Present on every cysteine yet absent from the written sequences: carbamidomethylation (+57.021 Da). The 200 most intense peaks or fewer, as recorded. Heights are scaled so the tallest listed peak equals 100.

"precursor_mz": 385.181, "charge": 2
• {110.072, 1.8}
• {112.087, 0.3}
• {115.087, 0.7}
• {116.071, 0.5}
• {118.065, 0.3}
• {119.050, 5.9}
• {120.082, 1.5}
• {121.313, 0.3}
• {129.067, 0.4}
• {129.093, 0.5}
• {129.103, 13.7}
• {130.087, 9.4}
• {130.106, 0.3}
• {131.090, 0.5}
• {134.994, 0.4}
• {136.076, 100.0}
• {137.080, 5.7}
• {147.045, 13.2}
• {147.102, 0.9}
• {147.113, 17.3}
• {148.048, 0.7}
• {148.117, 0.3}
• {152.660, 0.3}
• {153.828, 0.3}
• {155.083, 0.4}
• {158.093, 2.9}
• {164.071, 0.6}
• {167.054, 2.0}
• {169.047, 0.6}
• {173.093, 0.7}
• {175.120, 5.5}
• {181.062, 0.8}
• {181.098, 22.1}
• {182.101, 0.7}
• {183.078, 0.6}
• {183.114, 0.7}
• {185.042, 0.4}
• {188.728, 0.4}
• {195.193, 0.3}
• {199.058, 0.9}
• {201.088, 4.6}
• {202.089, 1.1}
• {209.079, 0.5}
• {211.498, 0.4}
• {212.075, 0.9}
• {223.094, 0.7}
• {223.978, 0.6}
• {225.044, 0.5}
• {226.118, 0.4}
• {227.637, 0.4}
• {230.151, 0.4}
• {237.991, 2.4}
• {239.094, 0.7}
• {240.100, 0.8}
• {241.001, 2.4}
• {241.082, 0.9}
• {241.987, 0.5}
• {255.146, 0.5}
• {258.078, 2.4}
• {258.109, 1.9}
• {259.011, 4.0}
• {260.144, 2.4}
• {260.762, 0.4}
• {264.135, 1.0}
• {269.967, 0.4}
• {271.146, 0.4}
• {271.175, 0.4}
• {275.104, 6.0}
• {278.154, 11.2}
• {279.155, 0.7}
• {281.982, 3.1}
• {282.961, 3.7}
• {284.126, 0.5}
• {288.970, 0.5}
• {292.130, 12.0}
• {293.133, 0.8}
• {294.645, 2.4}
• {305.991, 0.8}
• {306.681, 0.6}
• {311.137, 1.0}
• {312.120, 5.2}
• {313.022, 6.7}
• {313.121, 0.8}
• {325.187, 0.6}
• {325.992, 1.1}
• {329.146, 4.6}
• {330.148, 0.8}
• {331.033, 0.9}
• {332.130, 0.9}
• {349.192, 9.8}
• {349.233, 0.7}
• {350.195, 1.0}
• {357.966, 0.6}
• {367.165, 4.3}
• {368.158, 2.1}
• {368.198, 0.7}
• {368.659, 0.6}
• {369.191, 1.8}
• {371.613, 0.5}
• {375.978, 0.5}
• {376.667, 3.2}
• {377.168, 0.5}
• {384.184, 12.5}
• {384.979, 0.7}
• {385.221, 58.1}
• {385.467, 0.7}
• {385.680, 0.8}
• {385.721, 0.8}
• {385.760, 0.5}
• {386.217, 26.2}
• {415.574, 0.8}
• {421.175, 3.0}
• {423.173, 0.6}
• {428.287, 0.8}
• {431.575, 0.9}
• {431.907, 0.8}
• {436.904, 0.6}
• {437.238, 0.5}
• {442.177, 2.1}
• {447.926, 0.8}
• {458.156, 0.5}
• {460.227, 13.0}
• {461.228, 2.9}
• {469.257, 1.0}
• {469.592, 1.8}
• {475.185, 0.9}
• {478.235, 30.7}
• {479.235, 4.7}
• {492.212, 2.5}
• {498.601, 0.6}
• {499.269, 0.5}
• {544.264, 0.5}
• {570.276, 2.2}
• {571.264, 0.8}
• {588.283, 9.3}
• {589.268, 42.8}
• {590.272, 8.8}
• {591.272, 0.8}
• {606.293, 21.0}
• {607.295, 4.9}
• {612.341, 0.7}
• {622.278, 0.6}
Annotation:
ion	m/z
y1 +K	147.113
y2 +M	278.154
y3 +A	349.192
y4 +E	478.235
y5 +Q	606.293
b2 +YQ	292.130
b3 +E	421.175
b4 +A	492.212
y1-18	129.103
y1-17	130.087
y2-18	260.144
y4-18	460.227
y5-18	588.283
y5-17	589.268
y5-18^2+	294.645
b2-17	275.104
b4-17	475.185
a2	264.135
precursor-17^2+	376.667
internal EA-28	173.093
internal EA-18	183.078
internal EA	201.088
internal QE-18	240.100
internal QE	258.109
internal QEA-18	311.137
internal QEA	329.146
internal EAM	332.130
imm(Y)	136.076
y1-18 13C	130.106
y1-17 13C	131.090
imm(Y) 13C	137.080
y1 13C	148.117
y2 13C	279.155
b2 13C	293.133
internal QEA 13C	330.148
y3 13C	350.195
precursor-17^2+ 13C	377.168
y4-18 13C	461.228
y4 13C	479.235
y5-17 13C	590.272
y5-17 13C2	591.272
y5 13C	607.295
Leading candidate: YQEAMK [near certain]
Modifications: none
Share of listed intensity explained: 60%
Cleavages seen: 5 of 5

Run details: Source organism: Homo sapiens. Protein cleavage by trypsin. Peptide fragmentation: HCD.